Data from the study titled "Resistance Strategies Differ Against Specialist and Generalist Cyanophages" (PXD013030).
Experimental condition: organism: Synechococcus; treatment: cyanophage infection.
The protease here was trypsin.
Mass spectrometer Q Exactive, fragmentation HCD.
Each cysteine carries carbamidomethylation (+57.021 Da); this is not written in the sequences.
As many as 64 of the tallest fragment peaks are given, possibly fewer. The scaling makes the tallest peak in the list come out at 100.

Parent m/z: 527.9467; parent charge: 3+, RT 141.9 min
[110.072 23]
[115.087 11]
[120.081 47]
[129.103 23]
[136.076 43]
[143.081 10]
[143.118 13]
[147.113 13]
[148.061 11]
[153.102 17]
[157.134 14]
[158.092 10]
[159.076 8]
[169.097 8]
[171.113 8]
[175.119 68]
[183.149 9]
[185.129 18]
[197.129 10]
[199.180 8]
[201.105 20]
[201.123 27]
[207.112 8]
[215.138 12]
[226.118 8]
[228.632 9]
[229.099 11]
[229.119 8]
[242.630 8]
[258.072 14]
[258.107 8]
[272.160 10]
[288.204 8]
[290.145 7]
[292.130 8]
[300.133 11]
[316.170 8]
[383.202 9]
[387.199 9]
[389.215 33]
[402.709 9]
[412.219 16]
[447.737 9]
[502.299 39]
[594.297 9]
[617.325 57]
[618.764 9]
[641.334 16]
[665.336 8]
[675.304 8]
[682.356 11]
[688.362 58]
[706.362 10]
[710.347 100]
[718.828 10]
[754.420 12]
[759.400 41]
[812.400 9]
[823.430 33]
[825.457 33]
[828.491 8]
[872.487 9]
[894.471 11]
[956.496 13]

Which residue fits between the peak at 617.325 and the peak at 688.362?
Here the gap is 71.037, a match for alanine (A) with its residue mass of 71.037.

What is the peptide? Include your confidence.
1. ERTPPELAADIVDR, near certain, 99%

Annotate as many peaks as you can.
115.087: internal-AA-CO, 143.081: internal-AA, 157.134: internal-LA-CO, 158.092: y1-NH3, 175.119: y1, 185.129: internal-LA, 201.123: internal-DI-CO, 229.119: internal-DI, 242.630: b4++, 258.107: internal-AAD, 290.145: y2, 387.199: b3, 389.215: y3, 412.219: b7++, 447.737: b8++, 502.299: y4, 617.325: y5, 682.356: a6, 688.362: y6, 710.347: b6, 759.400: y7, 823.430: b7, 872.487: y8, 894.471: b8